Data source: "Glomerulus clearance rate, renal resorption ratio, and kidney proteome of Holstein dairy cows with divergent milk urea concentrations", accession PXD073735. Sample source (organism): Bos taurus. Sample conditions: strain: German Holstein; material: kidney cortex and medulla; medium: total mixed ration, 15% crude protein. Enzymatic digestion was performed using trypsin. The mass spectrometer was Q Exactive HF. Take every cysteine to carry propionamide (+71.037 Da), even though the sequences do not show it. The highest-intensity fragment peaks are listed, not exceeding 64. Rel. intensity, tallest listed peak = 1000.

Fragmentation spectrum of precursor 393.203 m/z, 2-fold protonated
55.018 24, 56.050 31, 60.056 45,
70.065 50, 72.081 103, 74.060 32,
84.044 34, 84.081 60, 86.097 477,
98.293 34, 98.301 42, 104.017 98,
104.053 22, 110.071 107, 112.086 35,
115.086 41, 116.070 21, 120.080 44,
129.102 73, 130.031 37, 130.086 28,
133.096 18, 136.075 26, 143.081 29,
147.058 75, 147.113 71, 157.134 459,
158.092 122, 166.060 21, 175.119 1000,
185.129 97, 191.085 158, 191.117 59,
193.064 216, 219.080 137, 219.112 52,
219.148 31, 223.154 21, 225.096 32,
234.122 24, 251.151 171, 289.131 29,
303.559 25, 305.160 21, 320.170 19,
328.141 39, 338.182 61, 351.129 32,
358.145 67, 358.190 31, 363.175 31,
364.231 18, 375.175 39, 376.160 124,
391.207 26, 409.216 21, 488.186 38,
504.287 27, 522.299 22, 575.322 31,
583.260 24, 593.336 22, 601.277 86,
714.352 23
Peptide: ALLHSAC (0.99)
Monoisotopic mass: 784.3902 Da | Intensity explained: 35% | Bond coverage: 6 of 6 | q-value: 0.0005 | Protein match: Zeta-crystallin (CRYZ, O97764) | Protein's organism: Bos taurus
Labelled peaks: 193.064 y1; 351.129 y3; 488.186 y4; 601.277 y5; 714.352 y6; 185.129 b2; 522.299 b5; 593.336 b6; 583.260 y5-H2O; 504.287 b5-H2O; 575.322 b6-H2O; 157.134 a2; 320.170 internal LHS-H2O; 338.182 internal LHS; 364.231 internal LLH; 409.216 internal LHSA; 86.097 imm L/I; 110.071 imm H